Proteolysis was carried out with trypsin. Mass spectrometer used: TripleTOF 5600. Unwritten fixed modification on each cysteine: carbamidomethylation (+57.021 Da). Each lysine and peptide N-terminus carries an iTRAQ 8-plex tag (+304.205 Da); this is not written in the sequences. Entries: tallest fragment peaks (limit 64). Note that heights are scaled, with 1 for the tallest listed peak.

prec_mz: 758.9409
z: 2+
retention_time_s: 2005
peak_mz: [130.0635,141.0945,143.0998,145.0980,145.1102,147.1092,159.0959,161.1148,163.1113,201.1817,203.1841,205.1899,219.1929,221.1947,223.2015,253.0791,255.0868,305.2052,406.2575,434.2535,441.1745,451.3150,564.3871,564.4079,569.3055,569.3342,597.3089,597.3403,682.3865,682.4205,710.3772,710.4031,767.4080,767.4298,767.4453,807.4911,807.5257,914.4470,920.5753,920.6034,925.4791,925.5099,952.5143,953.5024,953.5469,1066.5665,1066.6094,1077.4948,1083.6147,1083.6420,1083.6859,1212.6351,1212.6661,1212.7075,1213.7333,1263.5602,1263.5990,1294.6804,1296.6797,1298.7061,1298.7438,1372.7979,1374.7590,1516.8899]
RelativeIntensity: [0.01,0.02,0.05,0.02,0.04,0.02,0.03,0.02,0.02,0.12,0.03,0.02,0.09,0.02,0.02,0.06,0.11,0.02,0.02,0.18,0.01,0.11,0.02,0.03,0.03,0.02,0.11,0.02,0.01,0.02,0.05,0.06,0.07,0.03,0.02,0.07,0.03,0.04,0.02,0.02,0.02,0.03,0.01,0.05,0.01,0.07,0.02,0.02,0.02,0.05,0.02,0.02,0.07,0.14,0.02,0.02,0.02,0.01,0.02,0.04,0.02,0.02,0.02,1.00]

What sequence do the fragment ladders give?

Precursor (2+) at m/z 758.9409: neutral mass 1515.867 Da.

y-ion ladder, read starting at the C-terminus, from H2O plus a proton (19.018):
y1 451.3150: +432.2972 = K(+304.21)
y2 564.4079: +113.0929 = L/I
y4 807.4911: +243.0832 = a gap, perhaps D + Q, or E + N, or G + W
y5 920.5753: +113.0842 = L/I
y6 1083.6420: +163.0667 = Y
Difference between MH+ and the last y ion: 433.23 = E with the terminal +304.21

The b ions, taken from the N-terminus, build up from a proton (1.007):
b1 434.2535: +433.2462 = E with the terminal +304.21
b2 597.3089: +163.0554 = Y
b3 710.4031: +113.0942 = L/I
b4 767.4298: +57.0267 = G
b5 953.5024: +186.0726 = W
b6 1066.5665: +113.0641 = L/I
Mass difference, last b ion to MH+ minus H2O: 432.30 = K(+304.21)

EYLGWLK is the matched peptide, and its calculated mass is 1515.891 Da. Telling L from I takes more than these masses.

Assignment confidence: 0.99
Peak assignments:
  451.3150 y(1)
  564.4079 y(2)
  807.4911 y(4)
  920.5753 y(5)
  1083.6420 y(6)
  434.2535 b(1)
  597.3089 b(2)
  710.4031 b(3)
  767.4298 b(4)
  953.5024 b(5)
  1066.5665 b(6)
  1066.6094 y(6)-NH3
  406.2575 a(1)
  569.3342 a(2)
  682.4205 a(3)
  1516.8899 p